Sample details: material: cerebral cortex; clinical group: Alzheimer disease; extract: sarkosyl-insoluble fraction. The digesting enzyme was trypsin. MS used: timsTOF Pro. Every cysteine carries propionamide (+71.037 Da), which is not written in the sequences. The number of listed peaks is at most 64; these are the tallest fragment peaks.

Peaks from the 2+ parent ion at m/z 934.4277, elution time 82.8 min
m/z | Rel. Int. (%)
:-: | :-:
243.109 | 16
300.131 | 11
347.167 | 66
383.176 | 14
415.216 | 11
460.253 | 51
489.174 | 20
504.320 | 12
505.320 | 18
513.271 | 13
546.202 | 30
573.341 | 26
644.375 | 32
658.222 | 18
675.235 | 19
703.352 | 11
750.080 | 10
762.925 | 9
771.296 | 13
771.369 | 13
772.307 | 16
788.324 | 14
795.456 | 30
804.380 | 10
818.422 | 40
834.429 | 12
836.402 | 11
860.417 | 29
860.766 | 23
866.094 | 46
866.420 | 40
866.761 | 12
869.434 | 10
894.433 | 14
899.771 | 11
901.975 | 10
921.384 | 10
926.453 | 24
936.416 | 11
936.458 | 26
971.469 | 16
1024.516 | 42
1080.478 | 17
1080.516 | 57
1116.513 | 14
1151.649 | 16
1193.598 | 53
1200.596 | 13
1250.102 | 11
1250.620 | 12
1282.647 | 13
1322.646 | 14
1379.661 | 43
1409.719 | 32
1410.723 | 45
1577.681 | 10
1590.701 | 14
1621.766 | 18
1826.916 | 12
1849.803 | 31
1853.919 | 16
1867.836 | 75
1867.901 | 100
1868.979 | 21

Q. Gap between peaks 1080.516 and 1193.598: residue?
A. The difference is 113.082, which corresponds to leucine or isoleucine (L/I), residue mass 113.084.

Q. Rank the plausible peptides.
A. DMNQGELFDCALLGDR
Confidence: 99%
Competing matches: none

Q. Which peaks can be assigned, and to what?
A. y3 (347.167) | y4 (460.253) | y5 (573.341) | y6 (644.375) | y7 (818.422) | y9 (1080.516) | y10 (1193.598) | y11 (1322.646) | y12 (1379.661) | y14 (1621.766) | b4 (489.174) | b5 (546.202) | b6 (675.235) | b7 (788.324) | b6-NH3 (658.222) | b7-NH3 (771.296) | parent (1867.836) | int. NQG (300.131)

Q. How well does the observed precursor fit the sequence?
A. A theoretical m/z of 934.4193 puts the error at +9.0 ppm.

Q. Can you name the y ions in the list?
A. y3, y4, y5, y6, y7, y9, y10, y11, y12 and y14.